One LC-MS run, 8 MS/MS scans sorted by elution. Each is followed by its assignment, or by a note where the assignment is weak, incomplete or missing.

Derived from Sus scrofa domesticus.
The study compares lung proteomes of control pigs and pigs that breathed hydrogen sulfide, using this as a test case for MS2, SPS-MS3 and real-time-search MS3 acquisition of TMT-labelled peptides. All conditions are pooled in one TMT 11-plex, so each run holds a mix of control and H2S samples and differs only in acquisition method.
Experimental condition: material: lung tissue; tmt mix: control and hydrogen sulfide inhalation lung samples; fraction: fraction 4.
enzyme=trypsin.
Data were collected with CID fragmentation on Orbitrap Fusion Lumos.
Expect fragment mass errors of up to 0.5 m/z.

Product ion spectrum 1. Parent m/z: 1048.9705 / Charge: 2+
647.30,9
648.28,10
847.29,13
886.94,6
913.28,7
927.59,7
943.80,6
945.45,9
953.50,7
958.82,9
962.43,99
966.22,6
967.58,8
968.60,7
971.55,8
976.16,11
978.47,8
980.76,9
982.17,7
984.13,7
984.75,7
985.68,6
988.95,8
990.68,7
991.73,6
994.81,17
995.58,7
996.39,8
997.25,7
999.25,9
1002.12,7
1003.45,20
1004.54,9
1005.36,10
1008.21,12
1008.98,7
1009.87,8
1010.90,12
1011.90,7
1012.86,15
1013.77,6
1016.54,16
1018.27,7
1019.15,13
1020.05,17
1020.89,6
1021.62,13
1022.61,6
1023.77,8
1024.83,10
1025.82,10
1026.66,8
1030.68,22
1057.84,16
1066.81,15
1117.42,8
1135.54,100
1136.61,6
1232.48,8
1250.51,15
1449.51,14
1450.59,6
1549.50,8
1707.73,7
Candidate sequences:
  [TMT6plex]-C[Carbamidomethyl]EEAQN[Deamidated]GSQSEVSASQR, probability 0.99
Peak identities:
* 647.30 = y6
* 648.28 = b3
* 847.29 = b5
* 945.45 = b6-NH3
* 962.43 = b6
* 1019.15 = b7
* 1117.42 = y11-H2O
* 1135.54 = y11
* 1136.61 = y11 iso1
* 1232.48 = y12-H2O
* 1250.51 = y12
* 1449.51 = y14
* 1549.50 = b12

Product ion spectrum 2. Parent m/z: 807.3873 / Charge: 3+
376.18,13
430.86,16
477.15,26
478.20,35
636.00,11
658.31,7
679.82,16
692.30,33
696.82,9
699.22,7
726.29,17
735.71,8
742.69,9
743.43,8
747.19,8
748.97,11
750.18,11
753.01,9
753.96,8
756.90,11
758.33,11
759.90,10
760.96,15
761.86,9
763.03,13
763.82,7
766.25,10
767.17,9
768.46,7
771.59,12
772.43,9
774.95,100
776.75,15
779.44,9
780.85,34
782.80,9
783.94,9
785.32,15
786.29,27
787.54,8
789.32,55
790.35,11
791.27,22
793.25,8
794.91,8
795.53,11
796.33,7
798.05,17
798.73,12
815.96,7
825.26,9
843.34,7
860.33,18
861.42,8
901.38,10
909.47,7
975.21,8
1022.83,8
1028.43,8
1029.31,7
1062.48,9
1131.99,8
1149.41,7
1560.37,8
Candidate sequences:
  [TMT6plex]-EVAENQQN[Deamidated]QSSDPEEEK[TMT6plex], probability 0.55
  [TMT6plex]-EVAENQ[Deamidated]QNQSSDPEEEK[TMT6plex], probability 0.15
  [TMT6plex]-EVAENQQNQ[Deamidated]SSDPEEEK[TMT6plex], probability 0.15
  [TMT6plex]-EVAEN[Deamidated]QQNQSSDPEEEK[TMT6plex], probability 0.05
Same sequence; the site is what is uncertain.
Peak identities for the first candidate:
* 376.18 = y1
* 430.86 = y5^2+
* 658.31 = b4
* 679.82 = b10^2+
* 696.82 = y10^2+
* 760.96 = y11^2+
* 780.85 = b12^2+
* 815.96 = y12-H2O^2+
* 825.26 = y12^2+
* 843.34 = y5-NH3
* 860.33 = y5
* 861.42 = y5 iso1
* 975.21 = y6
* 1028.43 = b7
* 1062.48 = y7
* 1149.41 = y8
* 1560.37 = b12

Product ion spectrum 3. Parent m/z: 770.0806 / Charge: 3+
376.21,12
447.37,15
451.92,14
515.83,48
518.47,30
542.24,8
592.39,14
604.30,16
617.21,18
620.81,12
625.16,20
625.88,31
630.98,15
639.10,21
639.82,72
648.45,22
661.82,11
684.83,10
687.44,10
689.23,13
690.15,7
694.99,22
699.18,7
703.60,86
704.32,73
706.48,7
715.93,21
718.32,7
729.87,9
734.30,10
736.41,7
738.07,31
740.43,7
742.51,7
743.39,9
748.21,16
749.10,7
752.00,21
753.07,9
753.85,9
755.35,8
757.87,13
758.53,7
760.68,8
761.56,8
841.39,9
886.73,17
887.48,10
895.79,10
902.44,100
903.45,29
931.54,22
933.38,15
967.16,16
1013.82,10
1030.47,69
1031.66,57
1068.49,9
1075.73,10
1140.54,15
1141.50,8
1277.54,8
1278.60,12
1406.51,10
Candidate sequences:
  [TMT6plex]-LPSHADAN[Deamidated]GNAQPSSLAAK[TMT6plex], probability 0.85
  [TMT6plex]-LPSHADANGN[Deamidated]AQPSSLAAK[TMT6plex], probability 0.10
Same sequence; the site is what is uncertain.
Peak identities for the first candidate:
* 376.21 = y1
* 447.37 = y2
* 451.92 = y7^2+
* 515.83 = y8^2+
* 518.47 = y3 or b8^2+
* 604.30 = b10^2+
* 639.82 = b11^2+
* 703.60 = b12^2+
* 718.32 = y5
* 729.87 = y13^2+
* 743.39 = b13-H2O^2+
* 895.79 = b16^2+
* 902.44 = y7
* 903.45 = y7 iso1
* 931.54 = b17^2+
* 967.16 = b18^2+
* 1030.47 = y8
* 1031.66 = y8 iso1
* 1278.60 = b11
* 1406.51 = b12

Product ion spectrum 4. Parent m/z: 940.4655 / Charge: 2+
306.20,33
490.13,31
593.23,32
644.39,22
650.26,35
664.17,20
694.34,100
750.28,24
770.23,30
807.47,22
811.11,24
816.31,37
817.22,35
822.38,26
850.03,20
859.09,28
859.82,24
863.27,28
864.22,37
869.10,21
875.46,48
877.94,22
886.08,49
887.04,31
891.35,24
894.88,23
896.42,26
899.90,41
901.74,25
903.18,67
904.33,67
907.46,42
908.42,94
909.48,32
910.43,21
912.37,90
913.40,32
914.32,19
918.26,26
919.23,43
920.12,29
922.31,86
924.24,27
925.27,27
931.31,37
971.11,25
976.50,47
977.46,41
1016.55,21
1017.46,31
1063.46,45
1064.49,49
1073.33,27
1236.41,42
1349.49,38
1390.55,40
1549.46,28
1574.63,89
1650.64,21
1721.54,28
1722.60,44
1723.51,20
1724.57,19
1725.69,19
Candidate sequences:
  [TMT6plex]-SSC[Carbamidomethyl]VSLLSPSPGGDMR as its M+1 isotope, probability 0.50
Peak identities:
* 306.20 = y2
* 750.28 = b5
* 816.31 = y8
* 863.27 = b6
* 903.18 = y9
* 931.31 = prec-H2O^2+
* 976.50 = b7
* 1016.55 = y10
* 1063.46 = b8

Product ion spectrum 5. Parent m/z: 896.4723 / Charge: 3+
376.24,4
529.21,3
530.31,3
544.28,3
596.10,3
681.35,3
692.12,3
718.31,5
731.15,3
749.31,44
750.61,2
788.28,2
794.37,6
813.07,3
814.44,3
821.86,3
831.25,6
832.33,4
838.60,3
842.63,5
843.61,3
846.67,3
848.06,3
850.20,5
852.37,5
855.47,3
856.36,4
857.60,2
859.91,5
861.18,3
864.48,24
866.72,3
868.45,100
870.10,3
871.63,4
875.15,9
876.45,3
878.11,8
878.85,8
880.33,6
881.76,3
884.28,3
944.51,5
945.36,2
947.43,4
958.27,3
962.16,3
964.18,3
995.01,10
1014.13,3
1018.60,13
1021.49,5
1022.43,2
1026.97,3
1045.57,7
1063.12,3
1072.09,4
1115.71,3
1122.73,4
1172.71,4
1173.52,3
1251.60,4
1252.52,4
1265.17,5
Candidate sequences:
  [TMT6plex]-DTANSILTYQVETGGIIHSNPAR as its M+1 isotope, probability 0.99
Peak identities:
* 544.28 = y5
* 681.35 = y6
* 794.37 = y7
* 944.51 = b7
* 945.36 = b7 iso1
* 995.01 = b17-H2O^2+ or b17-NH3^2+
* 1021.49 = y10
* 1022.43 = y10 iso1
* 1045.57 = b8
* 1072.09 = b18^2+
* 1251.60 = y12
* 1252.52 = y12 iso1

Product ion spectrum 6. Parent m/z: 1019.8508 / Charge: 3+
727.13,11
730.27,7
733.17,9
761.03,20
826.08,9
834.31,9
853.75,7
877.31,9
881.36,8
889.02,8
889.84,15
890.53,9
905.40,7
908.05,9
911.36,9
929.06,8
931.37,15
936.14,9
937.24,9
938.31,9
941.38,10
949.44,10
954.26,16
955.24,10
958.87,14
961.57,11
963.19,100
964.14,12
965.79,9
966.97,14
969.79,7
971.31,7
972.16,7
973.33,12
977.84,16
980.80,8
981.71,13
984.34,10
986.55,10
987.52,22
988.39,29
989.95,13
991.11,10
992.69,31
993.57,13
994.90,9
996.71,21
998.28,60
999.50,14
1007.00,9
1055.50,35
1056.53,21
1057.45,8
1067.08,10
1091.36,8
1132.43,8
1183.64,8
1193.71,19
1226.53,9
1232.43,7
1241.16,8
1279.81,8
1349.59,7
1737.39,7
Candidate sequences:
  [TMT6plex]-SWVQFNSNSQLM[Oxidation]YGLPDSSHVGK[TMT6plex] as its M+2 isotope, probability 0.55
Peak identities:
* 727.13 = y18^3+
* 730.27 = b4
* 761.03 = b11^2+
* 834.31 = b12^2+
* 877.31 = b5
* 889.02 = y14^2+
* 989.95 = y16^2+
* 1055.50 = y8
* 1056.53 = y8 iso1
* 1279.81 = b9

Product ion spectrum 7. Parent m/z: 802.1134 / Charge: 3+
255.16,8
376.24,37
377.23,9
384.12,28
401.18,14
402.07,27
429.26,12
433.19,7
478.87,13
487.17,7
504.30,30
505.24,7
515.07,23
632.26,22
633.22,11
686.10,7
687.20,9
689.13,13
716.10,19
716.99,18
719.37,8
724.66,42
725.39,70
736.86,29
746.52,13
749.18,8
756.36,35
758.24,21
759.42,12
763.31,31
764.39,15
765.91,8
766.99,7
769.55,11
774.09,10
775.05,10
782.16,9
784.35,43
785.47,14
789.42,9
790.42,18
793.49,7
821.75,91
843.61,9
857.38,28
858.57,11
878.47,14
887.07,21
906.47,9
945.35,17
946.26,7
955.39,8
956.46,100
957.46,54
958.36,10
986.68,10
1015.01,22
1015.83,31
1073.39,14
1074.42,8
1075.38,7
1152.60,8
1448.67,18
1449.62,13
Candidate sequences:
  [TMT6plex]-ISVNN[Deamidated]VVPVFDNLMQQK[TMT6plex], probability 0.50
  [TMT6plex]-ISVN[Deamidated]NVVPVFDNLMQQK[TMT6plex], probability 0.45
Same sequence; the site is what is uncertain.
Peak identities for the first candidate:
* 376.24 = y1
* 377.23 = y1 iso1
* 429.26 = b6^2+
* 478.87 = b7^2+
* 487.17 = y2-NH3
* 504.30 = y2
* 505.24 = y2 iso1
* 632.26 = y3
* 633.22 = y3 iso1
* 725.39 = y10^2+
* 756.36 = b12-H2O^2+
* 758.24 = b5
* 759.42 = b5 iso1
* 763.31 = y4
* 764.39 = y4 iso1
* 821.75 = b13^2+
* 857.38 = b6
* 858.57 = b6 iso1
* 887.07 = b14^2+
* 956.46 = b7
* 957.46 = b7 iso1
* 1015.01 = b16^2+
* 1152.60 = b9
* 1448.67 = y10
* 1449.62 = y10 iso1

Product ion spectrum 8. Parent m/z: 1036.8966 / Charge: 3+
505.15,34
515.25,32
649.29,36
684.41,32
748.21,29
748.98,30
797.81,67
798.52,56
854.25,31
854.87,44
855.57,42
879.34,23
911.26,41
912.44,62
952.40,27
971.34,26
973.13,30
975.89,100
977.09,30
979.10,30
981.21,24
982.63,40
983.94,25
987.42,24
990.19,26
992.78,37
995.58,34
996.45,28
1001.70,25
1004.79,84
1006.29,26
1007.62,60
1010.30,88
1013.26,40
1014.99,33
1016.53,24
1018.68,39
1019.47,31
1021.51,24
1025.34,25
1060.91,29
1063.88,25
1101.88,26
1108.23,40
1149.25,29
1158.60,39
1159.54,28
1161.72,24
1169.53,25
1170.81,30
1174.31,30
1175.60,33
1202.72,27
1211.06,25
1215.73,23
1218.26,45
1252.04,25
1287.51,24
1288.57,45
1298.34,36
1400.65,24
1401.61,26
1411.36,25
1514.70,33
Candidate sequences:
  [TMT6plex]-LGDPAEYAHLAQVIIENPFLNGEVIR as its M+1 isotope, probability 0.60
  [TMT6plex]-LGDPAEYAHLAQVIIENPFLN[Deamidated]GEVIR, probability 0.15
The extra dalton could be deamidation or an isotope peak.
Peak identities for the first candidate:
* 515.25 = b3
* 684.41 = b11^2+
* 797.81 = b13^2+
* 854.87 = b14^2+
* 911.26 = b15^2+
* 975.89 = b16^2+
* 1158.60 = y10
* 1159.54 = y10 iso1
* 1211.06 = b20^2+
* 1287.51 = y11
* 1400.65 = y12